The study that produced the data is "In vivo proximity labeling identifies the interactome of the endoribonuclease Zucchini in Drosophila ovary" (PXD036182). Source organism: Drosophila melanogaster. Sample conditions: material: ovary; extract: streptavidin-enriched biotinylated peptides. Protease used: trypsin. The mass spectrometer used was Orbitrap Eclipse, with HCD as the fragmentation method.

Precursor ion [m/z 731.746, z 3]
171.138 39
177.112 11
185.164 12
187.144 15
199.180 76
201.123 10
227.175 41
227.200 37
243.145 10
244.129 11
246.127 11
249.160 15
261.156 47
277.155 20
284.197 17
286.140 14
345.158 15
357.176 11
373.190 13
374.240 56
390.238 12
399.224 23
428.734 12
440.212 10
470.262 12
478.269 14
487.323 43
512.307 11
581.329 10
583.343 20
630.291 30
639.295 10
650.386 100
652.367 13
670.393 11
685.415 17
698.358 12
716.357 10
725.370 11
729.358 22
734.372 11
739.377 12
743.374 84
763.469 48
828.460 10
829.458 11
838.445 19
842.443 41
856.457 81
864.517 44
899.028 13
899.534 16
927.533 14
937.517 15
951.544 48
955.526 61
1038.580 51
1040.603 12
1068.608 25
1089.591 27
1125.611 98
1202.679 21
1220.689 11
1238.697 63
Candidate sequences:
1) LLGDLAC[Carbamidomethyl]LVLSSSTIYILNK (99%)
PTMs: carbamidomethylation on C7
Chemical formula: C99H169N23O30S
Theoretical neutral mass: 2192.2126 Da
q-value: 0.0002
Ions assigned:
199.180	a2
201.123	internal LS
227.175	b2
243.145	y2-H2O
244.129	y2-NH3
249.160	internal IY-CO
261.156	y2
277.155	internal IY
284.197	b3
286.140	internal LGD
345.158	internal LAC[Carbamidomethyl]
357.176	internal GDLA
373.190	internal C[Carbamidomethyl]LV
374.240	y3
390.238	internal IYI
399.224	b4
487.323	y4
512.307	b5
583.343	b6
650.386	y5
725.370	b7-H2O
743.374	b7
763.469	y6
828.460	a8
838.445	b8-H2O
856.457	b8
864.517	y7
927.533	a9
937.517	b9-H2O
951.544	y8
955.526	b9
1038.580	y9
1068.608	b10
1125.611	y10
1220.689	y11-H2O
1238.697	y11